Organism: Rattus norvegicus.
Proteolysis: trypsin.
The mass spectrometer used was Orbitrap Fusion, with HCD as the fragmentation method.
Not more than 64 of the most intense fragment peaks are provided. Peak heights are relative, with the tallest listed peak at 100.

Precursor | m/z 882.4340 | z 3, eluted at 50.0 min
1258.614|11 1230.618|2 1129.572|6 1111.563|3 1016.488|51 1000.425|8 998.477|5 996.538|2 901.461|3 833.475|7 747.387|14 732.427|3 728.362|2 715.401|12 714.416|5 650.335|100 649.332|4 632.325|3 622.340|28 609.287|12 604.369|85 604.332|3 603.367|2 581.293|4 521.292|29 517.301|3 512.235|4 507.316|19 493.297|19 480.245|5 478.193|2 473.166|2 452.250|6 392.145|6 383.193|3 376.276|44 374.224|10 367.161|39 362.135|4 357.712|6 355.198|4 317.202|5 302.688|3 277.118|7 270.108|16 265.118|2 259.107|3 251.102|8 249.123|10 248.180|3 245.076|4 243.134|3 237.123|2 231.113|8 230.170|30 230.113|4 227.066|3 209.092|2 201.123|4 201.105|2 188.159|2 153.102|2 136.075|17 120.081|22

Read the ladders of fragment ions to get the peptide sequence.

Precursor: m/z 882.4340; charge: 3+; neutral mass: 2644.280 Da.

Take water plus a proton (19.018) as the start and read the y series from the C-terminus:
y1 376.276: +357.258 = K(+229.16)
y2 507.316: +131.040 = M
y3 604.369: +97.053 = P
y4 732.427: +128.058 = Q
y5 833.475: +101.048 = T
y6 996.538: +163.063 = Y
y7 1111.563: +115.025 = D
Last y ion to MH+: 1533.72 = residues left unassigned

Take a proton (1.007) as the start and read the b series from the N-terminus:
b1 317.202: +316.195 = S with the terminal +229.16
b2 374.224: +57.022 = G
b3 521.292: +147.068 = F
b4 650.335: +129.043 = E
b5 747.387: +97.052 = P
b7 901.461: +154.074 = tentatively G + P, order unknown
b8 1016.488: +115.027 = D
b9 1129.572: +113.084 = L/I
b10 1258.614: +129.042 = E

Across the two ladders, b 1258.614 to the complement of y 1111.563: 276.12 = tentatively E + F, order unknown

The steps fix (+229.16)-SGFEP[154.074]DLE[276.12]DYTQPMK(+229.16), where a mass stands for residues that they leave open. I and L are not distinguished.

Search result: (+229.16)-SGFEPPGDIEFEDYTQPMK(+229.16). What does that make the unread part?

154.074 = PG (calculated 154.074)
276.12 = FE (calculated 276.111)
The peptide's calculated mass is 2644.277 Da.

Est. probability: 99%
Fragment annotation: immonium F = 120.08; immonium Y = 136.08; internal ED-H2O = 227.07; internal TQ = 230.11; intact tag = 230.17; internal YT-CO = 237.12; internal IE = 243.13; internal ED = 245.08; internal FE-CO = 249.12; internal FE-H2O = 259.11; internal YT = 265.12; internal PGD = 270.11; internal FE = 277.12; y3++ = 302.69; b1 = 317.20; internal PPGD = 367.16; b2 = 374.22; y1 = 376.28; internal PGDI = 383.19; internal FED = 392.15; internal PPGDI = 480.25; a3 = 493.30; y2 = 507.32; internal PGDIE = 512.24; b3 = 521.29; y3 = 604.37; internal PPGDIE = 609.29; a4 = 622.34; b4-H2O = 632.33; b4 = 650.34; y4-H2O = 714.42; y4-NH3 = 715.40; y4 = 732.43; b5 = 747.39; y5 = 833.48; b7 = 901.46; y6 = 996.54; y15++ = 998.48; b8 = 1016.49; y7 = 1111.56; b9 = 1129.57; a10 = 1230.62; b10 = 1258.61